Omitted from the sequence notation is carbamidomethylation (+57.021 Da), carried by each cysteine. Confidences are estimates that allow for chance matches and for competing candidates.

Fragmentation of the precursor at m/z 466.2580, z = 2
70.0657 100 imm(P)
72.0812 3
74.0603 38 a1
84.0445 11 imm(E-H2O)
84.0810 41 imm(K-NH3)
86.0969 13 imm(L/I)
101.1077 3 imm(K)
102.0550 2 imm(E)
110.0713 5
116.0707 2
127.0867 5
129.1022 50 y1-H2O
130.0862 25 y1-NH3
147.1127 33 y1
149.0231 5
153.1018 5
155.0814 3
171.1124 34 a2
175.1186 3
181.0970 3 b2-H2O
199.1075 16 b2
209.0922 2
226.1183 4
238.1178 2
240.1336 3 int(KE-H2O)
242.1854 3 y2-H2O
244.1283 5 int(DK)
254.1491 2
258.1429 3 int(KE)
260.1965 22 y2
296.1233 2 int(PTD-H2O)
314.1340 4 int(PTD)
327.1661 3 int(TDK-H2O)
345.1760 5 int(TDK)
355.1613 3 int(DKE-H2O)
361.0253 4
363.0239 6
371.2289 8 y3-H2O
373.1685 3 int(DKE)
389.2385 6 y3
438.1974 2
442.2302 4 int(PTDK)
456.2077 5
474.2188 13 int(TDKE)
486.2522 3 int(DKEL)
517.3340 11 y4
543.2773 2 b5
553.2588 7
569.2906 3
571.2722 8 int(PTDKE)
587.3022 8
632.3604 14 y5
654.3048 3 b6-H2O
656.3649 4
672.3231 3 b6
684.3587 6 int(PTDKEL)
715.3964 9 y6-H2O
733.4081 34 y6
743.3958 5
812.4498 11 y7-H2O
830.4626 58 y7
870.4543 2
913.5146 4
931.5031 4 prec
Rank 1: TPTDKELK [99%]
Calculated mass: 930.5022 Da | Precursor mass error: -0.8 ppm | Source protein: Myosin regulatory light chain, putative (G4LUD9) | Observed mass: 930.501 Da

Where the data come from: The specimen is from Schistosoma mansoni. Experimental condition: material: male head; time: adult, 45 days after mouse infection; sex: male. Proteolysis: trypsin.